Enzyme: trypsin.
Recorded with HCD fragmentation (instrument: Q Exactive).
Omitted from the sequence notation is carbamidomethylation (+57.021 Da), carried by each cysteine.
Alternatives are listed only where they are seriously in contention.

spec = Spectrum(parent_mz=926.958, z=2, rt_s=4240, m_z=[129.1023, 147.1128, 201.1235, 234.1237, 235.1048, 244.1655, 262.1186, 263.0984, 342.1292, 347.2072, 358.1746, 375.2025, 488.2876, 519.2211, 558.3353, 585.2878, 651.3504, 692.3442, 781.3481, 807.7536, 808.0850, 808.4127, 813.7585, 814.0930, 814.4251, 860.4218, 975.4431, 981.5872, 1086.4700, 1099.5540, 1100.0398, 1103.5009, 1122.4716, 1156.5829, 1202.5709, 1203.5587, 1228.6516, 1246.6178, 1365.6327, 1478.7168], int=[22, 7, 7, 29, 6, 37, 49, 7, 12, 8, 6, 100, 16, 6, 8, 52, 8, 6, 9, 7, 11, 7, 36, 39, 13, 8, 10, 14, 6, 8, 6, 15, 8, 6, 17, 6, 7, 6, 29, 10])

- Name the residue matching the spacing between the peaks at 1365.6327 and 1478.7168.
  The residue mass of leucine or isoleucine (L/I) is 113.0841, which matches the gap of 113.0841.

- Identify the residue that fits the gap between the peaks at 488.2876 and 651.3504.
  Spacing 163.0628 -> tyrosine (Y), residue mass 163.0633.

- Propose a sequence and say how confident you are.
  NFLIYVQDFQPEDPK (very strong)

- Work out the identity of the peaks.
  129.1023: y1-H2O
147.1128: y1
234.1237: a2
244.1655: y2
262.1186: b2
342.1292: internal PED
347.2072: a3
358.1746: b3-NH3
375.2025: b3
488.2876: b4
519.2211: internal QDFQ
585.2878: y5
651.3504: b5
860.4218: y7
975.4431: y8
1086.4700: y9-NH3
1103.5009: y9
1202.5709: y10
1365.6327: y11
1478.7168: y12

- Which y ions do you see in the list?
  y1, y2, y5, y7, y8, y9, y10, y11 and y12.

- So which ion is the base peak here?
  The signal at m/z 375.2025 corresponds to b3, namely the first 3 residues (NFL), charge 1+.

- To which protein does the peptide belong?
  Rab GDP dissociation inhibitor (PSYICH_LOCUS1420, A0A9P0G5Q4), residues 141 to 155.

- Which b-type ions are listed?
  b2, b3, b4 and b5.